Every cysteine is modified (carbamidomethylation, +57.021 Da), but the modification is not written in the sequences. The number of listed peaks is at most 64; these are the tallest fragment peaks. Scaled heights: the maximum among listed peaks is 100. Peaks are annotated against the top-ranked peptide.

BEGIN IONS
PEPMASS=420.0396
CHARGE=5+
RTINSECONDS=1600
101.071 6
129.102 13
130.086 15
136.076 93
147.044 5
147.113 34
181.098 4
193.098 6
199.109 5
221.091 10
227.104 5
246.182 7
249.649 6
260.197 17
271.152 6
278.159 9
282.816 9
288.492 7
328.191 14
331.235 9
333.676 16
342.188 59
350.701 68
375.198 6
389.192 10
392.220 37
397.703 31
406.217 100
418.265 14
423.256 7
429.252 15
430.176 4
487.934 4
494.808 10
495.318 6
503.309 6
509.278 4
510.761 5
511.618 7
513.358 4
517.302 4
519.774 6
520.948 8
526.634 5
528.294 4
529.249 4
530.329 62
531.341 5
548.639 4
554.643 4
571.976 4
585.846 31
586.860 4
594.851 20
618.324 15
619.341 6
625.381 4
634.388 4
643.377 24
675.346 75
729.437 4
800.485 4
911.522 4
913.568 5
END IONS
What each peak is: [(147.11, "y_1"), (260.20, "y_2"), (331.24, "y_3"), (418.27, "y_4"), (494.81, "y_9^2+"), (530.33, "y_10^2+"), (594.85, "y_11^2+"), (643.38, "y_12^2+"), (429.25, "y_12^3+"), (271.15, "b_3"), (342.19, "b_4"), (249.65, "b_5^2+"), (278.16, "b_6^2+"), (406.22, "b_8^2+"), (129.10, "y_1-18"), (130.09, "y_1-17"), (585.85, "y_11-18^2+"), (333.68, "b_7-17^2+"), (397.70, "b_8-17^2+"), (199.11, "int PE-28"), (227.10, "int PE"), (101.07, "Imm-Q")]
Peptide: RGGARGQQPEAIRTVTSALK (99%)
PTMs: none | Elemental formula: C87H154N32O28 | From protein: EH domain-containing protein 2 (EHD2, Q9NZN4) | Species: Homo sapiens | Neutral mass: 2095.162 Da | Order not fixed by the main ion series: R1-G3, I12-T16

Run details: Sample source (organism): Homo sapiens. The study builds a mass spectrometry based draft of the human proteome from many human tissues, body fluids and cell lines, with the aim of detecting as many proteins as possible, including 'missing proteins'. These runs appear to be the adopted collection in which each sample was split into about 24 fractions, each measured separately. Digested with trypsin. Peptides were fragmented with HCD.